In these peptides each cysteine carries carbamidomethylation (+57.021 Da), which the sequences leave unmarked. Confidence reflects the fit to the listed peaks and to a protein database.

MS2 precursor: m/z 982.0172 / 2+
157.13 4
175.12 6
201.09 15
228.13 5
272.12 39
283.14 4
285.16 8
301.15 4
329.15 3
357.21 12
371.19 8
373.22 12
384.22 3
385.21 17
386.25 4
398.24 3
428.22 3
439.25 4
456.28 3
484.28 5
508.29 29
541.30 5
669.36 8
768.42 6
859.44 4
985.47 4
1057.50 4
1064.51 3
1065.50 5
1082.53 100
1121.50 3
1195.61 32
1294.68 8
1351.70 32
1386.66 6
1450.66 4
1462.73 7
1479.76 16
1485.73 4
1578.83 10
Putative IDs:
  AEAIVQGVIPGTFGDGYIR, probability 99%
Modifications: none | Chemical formula: C89H139N23O27 | Precursor neutral mass: 1962.020 Da | Order not fixed by the main ion series: A1-E2, G11-D15, G16-I18
Peaks accounted for:
m/z 175.12: y1+
m/z 201.09: b2+
m/z 228.13: int(VQ)
m/z 272.12: b3+
m/z 285.16: int(VQG)
m/z 357.21: a4+
m/z 384.22: int(VQGV)
m/z 385.21: b4+
m/z 398.24: int(IVQG)
m/z 456.28: a5+
m/z 484.28: b5+
m/z 508.29: y4+
m/z 669.36: b7+
m/z 768.42: b8+
m/z 985.47: y9+
m/z 1064.51: y10-H2O+
m/z 1065.50: y10-NH3+
m/z 1082.53: y10+
m/z 1195.61: y11+
m/z 1294.68: y12+
m/z 1351.70: y13+
m/z 1462.73: y14-NH3+
m/z 1479.76: y14+
m/z 1578.83: y15+
Likely also present: VGGSIVDTIM[Oxidation]DSWNVPTR [z=2] - b4+ 301.15, y3+ 373.22, y7+ 859.44, y9+ 1121.50, y12+ 1450.66

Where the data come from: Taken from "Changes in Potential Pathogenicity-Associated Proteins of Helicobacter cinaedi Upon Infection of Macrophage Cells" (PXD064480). The origin of the sample is Helicobacter cinaedi CCUG 18818 = ATCC BAA-847. Sample conditions: strain: ATCC BAA-847. Proteolytic enzyme: trypsin. What were the spectra measured on? Q Exactive HF.